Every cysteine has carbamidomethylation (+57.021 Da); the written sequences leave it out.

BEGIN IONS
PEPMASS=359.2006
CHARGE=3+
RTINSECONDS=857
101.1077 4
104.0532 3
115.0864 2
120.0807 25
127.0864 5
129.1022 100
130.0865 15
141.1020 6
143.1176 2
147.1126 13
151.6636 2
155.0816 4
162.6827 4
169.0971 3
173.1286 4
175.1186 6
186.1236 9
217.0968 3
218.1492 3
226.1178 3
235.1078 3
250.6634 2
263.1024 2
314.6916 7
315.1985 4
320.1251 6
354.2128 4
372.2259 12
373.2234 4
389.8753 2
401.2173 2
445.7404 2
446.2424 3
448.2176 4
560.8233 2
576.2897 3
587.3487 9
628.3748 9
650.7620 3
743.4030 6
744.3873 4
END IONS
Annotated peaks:
* 147.1126 = y1 +K
* 218.1492 = y2 +A
* 315.1985 = y3 +P
* 372.2259 = y4 +G
* 250.6634 = y5^2+ +K
* 628.3748 = y7 +GA
* 314.6916 = y7^2+
* 743.4030 = y8 +D
* 445.7404 = y9^2+ +F
* 186.1236 = b2 +GK
* 448.2176 = b4 +FD
* 129.1022 = y1-H2O
* 130.0865 = y1-NH3
* 354.2128 = y4-H2O
* 169.0971 = b2-NH3
* 226.1178 = internal GPA
* 320.1251 = internal FDG
* 101.1077 = imm K
* 120.0807 = imm F
Peptide call: GKFDGAKGPAK, 99%
Modifications: none | Molecular formula: C48H78N14O14 | Error: -2.1 ppm | Explained intensity: 74% | Backbone bonds with an ion: 8 of 10 | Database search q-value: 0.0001 | Organism: Homo sapiens

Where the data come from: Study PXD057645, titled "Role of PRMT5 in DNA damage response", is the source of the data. The analysed material came from Homo sapiens. Recorded for this sample: treatment: untreated. Digestion was done with trypsin. The instrument was Orbitrap Exploris 240, and the fragmentation method was HCD.